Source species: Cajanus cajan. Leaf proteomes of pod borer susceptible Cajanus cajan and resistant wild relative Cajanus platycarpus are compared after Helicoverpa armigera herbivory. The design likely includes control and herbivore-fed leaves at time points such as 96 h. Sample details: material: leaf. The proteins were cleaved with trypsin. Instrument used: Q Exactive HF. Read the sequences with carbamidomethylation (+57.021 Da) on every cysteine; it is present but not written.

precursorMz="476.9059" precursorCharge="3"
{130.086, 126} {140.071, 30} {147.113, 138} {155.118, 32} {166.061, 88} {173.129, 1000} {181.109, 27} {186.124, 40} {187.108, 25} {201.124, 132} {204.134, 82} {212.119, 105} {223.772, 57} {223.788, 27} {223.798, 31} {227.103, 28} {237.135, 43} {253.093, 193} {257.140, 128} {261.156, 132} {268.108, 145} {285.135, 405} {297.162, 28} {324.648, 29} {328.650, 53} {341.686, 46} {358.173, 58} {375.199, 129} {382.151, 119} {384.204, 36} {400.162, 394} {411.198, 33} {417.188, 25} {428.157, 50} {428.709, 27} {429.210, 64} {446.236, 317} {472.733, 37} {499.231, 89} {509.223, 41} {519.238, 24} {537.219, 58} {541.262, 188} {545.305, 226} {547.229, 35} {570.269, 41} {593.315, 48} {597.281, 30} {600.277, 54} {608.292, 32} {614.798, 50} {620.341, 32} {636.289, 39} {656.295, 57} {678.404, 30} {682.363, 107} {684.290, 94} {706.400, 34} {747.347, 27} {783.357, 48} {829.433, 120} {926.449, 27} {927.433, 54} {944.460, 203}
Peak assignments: [(147.113, "y1 +K"), (204.134, "y2 +G"), (261.156, "y3 +G"), (375.199, "y4 +N"), (446.236, "y5 +A"), (545.305, "y6 +V"), (682.363, "y7 +H"), (341.686, "y7++"), (829.433, "y8 +F"), (944.460, "y9 +D"), (472.733, "y9++"), (541.262, "y10++ +H"), (614.798, "y11++ +F"), (201.124, "b2 +TV"), (600.277, "b5 +FHD"), (747.347, "b6 +F"), (130.086, "y1-NH3"), (186.124, "y2-H2O"), (187.108, "y2-NH3"), (358.173, "y4-NH3"), (429.210, "y5-NH3"), (926.449, "y9-H2O"), (927.433, "y9-NH3"), (173.129, "a2"), (237.135, "int. HV"), (253.093, "int. HD"), (257.140, "int. FH-CO"), (285.135, "int. FH"), (384.204, "int. VFH"), (400.162, "int. FHD"), (499.231, "int. VFHD"), (537.219, "int. HDFH"), (547.229, "int. FHDF")]
Possible identities:
1. TVFHDFHVANGGK (very strong)